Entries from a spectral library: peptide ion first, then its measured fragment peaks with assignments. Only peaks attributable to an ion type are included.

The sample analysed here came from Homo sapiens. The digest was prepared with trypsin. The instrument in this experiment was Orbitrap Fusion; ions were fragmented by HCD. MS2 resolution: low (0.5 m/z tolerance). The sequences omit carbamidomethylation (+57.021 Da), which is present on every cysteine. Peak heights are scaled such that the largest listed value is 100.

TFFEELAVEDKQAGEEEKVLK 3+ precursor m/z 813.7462
Mz 221.2 Int 81 = a2+
Mz 249.1 Int 33 = b2+
Mz 260.2 Int 7 = y2+
Mz 359.2 Int 7 = y3+
Mz 396.2 Int 5 = b3+
Mz 487.4 Int 6 = y4+
Mz 525.1 Int 8 = b4+
Mz 687.7 Int 13 = y12++
Mz 752.1 Int 15 = y13++
Mz 767.5 Int 5 = b6+
Mz 801.4 Int 15 = y14++
Mz 837.0 Int 23 = y15++
Mz 893.6 Int 10 = y16++
Mz 931.6 Int 8 = y8+
Mz 949.2 Int 8 = y17-H2O++
Mz 958.3 Int 35 = y17++
Mz 1002.6 Int 7 = y9+
Mz 1003.7 Int 5 = y9+ isotope
Mz 1022.9 Int 55 = y18++
Mz 1096.4 Int 100 = y19++
Mz 1113.5 Int 6 = y10-NH3+
Mz 1130.7 Int 7 = y10+
Mz 1131.7 Int 6 = y10+ isotope
Mz 1258.7 Int 7 = y11+
Mz 1502.9 Int 8 = y13+
Mz 1503.8 Int 8 = y13+ isotope
Match probability: 0.99

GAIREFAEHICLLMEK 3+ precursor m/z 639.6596
Mz 276.1 Int 6 = y2+
Mz 407.2 Int 16 = y3+
Mz 506.4 Int 75 = b9++
Mz 522.4 Int 14 = y8++
Mz 633.6 Int 4 = y5+
Mz 643.0 Int 100 = b11++
Mz 699.7 Int 28 = b12++
Mz 745.6 Int 6 = b7+
Mz 756.0 Int 39 = b13++
Mz 793.5 Int 27 = y6+
Mz 874.5 Int 45 = b8+
Mz 875.6 Int 23 = b8+ isotope
Mz 906.7 Int 6 = y7+
Mz 1011.5 Int 4 = b9+
Match probability: 0.99